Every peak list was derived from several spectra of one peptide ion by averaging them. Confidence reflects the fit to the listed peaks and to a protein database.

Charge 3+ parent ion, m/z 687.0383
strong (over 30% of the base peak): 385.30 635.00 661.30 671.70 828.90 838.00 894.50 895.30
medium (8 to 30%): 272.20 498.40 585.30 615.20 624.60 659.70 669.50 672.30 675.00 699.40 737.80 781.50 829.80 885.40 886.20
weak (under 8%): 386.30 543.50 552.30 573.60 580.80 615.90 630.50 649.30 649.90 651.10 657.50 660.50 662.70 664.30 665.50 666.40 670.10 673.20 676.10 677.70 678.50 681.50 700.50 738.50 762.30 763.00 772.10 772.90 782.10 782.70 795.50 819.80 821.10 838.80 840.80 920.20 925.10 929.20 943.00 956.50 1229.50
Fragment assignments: 894.50 = b17++, 838.00 = b16++, 828.90 = b16-H2O++, 385.30 = y3, 624.60 = b12++, 672.30 = b13-H2O++ or b13-NH3++, 781.50 = b15++, 272.20 = y2, 615.20 = b12-H2O++, 737.80 = b14++, 885.40 = b17-H2O++, 699.40 = y6, 498.40 = y4, 585.30 = y5, 386.30 = y3 13C, 943.00 = b18++, 700.50 = y6 13C, 580.80 = b11++, 795.50 = y7-NH3, 929.20 = y17++
Likeliest peptide: TTGYVIHAIM(ox)GSINSILPR
Probability correct: 0.99
Calculated monoisotopic mass: 2058.0932 Da
Explained intensity: 51%
Backbone bonds with an ion: 9 of 18
Protein match: Very-long-chain 3-oxoacyl-CoA reductase (Hsd17b12, Q6P7R8)
Location: 269-287
Protein's organism: Rattus norvegicus
Residues whose order the peaks leave open: G3-G11

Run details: In terms of species, the sample is from Rattus norvegicus. Peptides were fragmented with CID. Fragment m/z values are accurate only to about 0.5.